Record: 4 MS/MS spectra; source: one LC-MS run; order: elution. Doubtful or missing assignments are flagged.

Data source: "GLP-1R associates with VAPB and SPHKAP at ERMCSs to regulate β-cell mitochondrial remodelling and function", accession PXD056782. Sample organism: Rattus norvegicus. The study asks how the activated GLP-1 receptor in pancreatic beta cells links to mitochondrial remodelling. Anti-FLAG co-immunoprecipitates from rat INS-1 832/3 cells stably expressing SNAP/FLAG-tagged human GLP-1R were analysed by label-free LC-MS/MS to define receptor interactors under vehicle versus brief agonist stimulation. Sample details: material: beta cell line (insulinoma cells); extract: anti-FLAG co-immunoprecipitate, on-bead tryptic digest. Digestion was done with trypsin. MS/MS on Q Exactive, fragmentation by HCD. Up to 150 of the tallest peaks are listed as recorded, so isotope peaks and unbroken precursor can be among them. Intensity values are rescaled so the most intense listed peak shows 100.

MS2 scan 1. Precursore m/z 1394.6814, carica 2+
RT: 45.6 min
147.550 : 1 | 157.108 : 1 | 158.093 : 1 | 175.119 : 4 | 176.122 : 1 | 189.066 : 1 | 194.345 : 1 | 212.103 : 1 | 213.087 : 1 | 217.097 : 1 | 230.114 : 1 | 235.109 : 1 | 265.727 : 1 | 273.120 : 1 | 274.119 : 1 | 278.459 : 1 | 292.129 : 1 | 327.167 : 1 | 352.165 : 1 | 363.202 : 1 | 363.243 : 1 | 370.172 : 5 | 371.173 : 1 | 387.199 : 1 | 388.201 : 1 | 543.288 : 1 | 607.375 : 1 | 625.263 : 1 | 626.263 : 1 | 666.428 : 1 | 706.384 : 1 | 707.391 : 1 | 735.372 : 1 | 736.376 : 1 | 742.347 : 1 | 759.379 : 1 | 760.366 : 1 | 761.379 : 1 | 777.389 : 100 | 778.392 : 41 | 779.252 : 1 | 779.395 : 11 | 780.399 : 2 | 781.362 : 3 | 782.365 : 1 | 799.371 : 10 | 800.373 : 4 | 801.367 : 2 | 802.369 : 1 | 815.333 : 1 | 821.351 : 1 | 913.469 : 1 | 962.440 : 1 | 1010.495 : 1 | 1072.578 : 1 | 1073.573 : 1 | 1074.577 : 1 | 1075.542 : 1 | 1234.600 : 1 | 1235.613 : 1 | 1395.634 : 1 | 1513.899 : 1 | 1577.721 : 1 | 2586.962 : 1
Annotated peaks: none made
What it could be: no reliable match
Neutral mass: 2787.348 Da

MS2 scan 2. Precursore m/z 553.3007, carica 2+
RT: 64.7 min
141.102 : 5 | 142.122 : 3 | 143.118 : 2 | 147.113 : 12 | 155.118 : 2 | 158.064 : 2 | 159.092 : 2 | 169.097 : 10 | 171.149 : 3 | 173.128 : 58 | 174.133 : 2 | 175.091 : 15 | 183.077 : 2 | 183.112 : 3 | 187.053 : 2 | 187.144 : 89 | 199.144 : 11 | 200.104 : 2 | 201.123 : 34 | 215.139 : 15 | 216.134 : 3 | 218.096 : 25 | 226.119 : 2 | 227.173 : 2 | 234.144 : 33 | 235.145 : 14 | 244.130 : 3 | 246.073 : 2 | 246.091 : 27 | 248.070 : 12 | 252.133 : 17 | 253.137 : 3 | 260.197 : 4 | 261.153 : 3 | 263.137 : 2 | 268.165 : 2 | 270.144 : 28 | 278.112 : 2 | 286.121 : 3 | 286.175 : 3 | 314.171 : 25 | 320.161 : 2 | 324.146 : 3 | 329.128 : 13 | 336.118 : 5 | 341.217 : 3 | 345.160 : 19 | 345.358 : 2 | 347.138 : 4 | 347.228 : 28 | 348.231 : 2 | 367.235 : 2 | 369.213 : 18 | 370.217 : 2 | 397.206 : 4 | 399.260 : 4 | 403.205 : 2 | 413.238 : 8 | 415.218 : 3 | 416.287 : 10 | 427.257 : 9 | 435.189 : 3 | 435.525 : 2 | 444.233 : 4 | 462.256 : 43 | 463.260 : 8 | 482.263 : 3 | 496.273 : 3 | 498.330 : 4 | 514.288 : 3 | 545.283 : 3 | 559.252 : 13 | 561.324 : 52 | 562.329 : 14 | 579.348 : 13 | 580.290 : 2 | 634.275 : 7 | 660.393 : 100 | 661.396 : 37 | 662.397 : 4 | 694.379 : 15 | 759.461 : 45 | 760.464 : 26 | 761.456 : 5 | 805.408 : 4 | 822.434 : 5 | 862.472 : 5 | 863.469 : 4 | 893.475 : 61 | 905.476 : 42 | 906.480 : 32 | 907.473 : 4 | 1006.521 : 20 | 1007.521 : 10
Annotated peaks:
y1 +K 147.113
y2 +I 260.197
y5 +DSV 561.324
y9 1006.521
b2 +VV 199.144
b3 +D 314.171
a2 171.149
a3 286.175
y5 isotope 562.329
y9 isotope 1007.521
What it could be: {"VVDCKDSVIK": 0.25}
Neutral mass: 1104.587 Da

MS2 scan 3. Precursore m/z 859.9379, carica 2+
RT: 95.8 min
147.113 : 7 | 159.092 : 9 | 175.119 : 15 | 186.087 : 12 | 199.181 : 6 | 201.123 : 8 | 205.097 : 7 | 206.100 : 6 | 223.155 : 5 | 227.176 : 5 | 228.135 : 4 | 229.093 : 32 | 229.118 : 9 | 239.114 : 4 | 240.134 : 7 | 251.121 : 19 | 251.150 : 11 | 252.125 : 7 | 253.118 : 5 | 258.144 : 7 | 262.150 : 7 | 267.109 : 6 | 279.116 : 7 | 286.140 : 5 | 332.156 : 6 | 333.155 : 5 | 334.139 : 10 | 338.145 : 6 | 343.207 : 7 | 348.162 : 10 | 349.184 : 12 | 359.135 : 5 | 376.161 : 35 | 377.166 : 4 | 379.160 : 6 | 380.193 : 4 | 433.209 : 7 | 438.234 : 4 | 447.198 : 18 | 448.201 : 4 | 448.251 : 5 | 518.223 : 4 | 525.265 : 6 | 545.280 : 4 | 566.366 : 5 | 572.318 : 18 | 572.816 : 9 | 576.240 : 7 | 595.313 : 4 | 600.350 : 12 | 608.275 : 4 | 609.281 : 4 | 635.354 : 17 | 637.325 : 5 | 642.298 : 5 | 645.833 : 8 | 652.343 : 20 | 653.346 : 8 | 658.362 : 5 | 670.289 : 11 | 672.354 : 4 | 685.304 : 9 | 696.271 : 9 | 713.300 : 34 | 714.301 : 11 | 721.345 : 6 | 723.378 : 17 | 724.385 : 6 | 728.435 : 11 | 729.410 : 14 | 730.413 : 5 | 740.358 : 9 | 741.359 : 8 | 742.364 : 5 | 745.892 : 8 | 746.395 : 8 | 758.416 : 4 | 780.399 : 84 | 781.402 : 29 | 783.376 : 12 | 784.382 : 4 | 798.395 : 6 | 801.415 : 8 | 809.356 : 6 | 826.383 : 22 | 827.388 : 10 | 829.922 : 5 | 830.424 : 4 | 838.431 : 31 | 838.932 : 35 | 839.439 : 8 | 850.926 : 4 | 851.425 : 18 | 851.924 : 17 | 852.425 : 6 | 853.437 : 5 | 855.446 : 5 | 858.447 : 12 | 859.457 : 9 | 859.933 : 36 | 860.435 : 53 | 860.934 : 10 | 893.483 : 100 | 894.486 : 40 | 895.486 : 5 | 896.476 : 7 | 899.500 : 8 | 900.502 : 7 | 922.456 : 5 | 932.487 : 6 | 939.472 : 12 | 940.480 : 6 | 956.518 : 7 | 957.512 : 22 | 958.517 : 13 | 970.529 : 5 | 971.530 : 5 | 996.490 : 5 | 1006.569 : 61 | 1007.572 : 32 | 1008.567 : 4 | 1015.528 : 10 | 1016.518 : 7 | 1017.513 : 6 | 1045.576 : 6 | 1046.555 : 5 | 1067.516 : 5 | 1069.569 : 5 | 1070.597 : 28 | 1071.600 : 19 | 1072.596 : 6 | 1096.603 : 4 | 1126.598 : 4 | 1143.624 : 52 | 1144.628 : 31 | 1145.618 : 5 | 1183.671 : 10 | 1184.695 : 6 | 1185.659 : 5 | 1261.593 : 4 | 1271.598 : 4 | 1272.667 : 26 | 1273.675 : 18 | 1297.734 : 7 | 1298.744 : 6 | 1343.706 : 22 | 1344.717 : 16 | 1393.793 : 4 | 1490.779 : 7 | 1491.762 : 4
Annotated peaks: none made
What it could be: no peptide assigned
Neutral mass: 1717.861 Da

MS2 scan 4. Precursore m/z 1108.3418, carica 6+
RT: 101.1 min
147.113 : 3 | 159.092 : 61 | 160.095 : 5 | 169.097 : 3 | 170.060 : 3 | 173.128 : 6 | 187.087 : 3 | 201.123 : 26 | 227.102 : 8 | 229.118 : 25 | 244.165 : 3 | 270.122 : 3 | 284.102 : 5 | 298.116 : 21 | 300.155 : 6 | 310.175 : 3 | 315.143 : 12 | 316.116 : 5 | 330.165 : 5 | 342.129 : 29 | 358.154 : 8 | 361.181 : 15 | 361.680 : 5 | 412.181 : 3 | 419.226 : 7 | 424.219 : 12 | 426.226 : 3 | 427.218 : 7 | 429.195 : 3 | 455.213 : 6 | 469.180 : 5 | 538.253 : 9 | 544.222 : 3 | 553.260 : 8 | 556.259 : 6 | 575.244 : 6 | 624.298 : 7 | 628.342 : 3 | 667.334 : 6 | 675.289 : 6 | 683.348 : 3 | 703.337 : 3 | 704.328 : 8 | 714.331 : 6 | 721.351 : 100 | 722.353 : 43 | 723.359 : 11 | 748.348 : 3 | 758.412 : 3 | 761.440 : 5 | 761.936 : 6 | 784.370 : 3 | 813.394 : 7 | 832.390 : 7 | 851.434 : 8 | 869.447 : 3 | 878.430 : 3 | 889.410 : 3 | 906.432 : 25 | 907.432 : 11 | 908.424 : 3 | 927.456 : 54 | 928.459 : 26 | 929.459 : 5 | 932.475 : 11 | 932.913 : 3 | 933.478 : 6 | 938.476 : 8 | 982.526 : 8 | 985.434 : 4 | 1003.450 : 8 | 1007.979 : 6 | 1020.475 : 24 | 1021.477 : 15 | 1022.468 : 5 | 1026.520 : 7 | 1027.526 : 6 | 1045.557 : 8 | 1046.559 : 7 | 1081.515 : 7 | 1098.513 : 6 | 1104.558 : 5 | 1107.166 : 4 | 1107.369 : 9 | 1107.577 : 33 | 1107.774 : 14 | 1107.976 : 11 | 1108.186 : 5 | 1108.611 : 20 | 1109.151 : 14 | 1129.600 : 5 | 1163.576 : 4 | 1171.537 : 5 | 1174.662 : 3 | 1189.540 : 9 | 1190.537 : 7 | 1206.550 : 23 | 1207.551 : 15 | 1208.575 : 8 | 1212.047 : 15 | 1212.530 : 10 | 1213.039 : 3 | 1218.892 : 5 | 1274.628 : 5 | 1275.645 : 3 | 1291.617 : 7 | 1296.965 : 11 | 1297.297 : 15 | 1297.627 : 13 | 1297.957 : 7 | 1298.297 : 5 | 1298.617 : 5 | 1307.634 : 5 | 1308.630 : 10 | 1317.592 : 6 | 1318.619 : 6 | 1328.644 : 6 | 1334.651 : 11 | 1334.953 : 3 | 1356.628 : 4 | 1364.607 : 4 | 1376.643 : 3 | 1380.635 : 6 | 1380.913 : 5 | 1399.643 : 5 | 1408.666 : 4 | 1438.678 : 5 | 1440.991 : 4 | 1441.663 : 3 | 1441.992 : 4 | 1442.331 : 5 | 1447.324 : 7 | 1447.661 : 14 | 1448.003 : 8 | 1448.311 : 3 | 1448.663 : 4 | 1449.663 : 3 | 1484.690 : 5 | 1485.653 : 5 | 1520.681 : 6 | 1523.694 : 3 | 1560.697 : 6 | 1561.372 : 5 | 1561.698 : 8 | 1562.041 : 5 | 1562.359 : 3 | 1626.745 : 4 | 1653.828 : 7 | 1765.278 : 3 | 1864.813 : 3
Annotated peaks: none made
What it could be: unknown
Neutral mass: 6644.007 Da